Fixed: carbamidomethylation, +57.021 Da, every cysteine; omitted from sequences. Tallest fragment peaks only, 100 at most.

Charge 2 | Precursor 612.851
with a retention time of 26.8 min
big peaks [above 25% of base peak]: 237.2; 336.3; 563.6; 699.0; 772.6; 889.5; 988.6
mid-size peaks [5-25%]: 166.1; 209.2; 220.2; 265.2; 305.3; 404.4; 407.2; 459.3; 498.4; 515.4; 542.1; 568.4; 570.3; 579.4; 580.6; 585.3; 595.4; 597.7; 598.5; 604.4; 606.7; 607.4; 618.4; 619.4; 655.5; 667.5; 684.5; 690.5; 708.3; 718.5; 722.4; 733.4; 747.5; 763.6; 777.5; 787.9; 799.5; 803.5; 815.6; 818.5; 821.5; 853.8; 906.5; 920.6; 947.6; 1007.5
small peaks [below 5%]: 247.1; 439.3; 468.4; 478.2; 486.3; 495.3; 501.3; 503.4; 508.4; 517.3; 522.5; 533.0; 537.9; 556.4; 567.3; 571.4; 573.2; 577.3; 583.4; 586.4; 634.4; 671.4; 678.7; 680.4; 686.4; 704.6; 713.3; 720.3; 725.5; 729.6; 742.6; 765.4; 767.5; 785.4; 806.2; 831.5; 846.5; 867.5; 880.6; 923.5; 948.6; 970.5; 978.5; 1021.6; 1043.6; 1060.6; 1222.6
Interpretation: VHVAAETLVTGK (99%)
PTMs: none; Formula: C54H93N15O17; Theoretical neutral mass: 1223.6874 Da; Cleavages seen: 10 of 11; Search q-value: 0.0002
Explained peaks:
m/z 988.6: y10
m/z 889.5: y9
m/z 237.2: b2
m/z 563.6: y11²⁺
m/z 336.3: b3
m/z 818.5: y8
m/z 305.3: y3
m/z 821.5: b8
m/z 607.4: b6
m/z 209.2: a2
m/z 747.5: y7
m/z 920.6: b9
m/z 690.5: b7-H2O
m/z 803.5: b8-H2O
m/z 618.4: y6
m/z 407.2: b4
m/z 404.4: y4
m/z 579.4: a6
m/z 517.3: y5
m/z 729.6: y7-H2O
m/z 1060.6: b11-H2O
m/z 680.4: a7
m/z 1021.6: b10

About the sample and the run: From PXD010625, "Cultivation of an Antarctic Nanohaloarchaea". Sample conditions: run type: fraction series; organism: Candidatus Nanohaloarchaeum antarcticus with Halorubrum lacusprofundi (enrichment co-culture); material: cells (whole cell protein extract); extract: SDS-PAGE gel slice, in-gel trypsin digest; fraction: gel slice 95-175 kDa. The sample was digested using trypsin. Spectra were acquired on Orbitrap Fusion Lumos. MS2 resolution: low (0.5 m/z tolerance).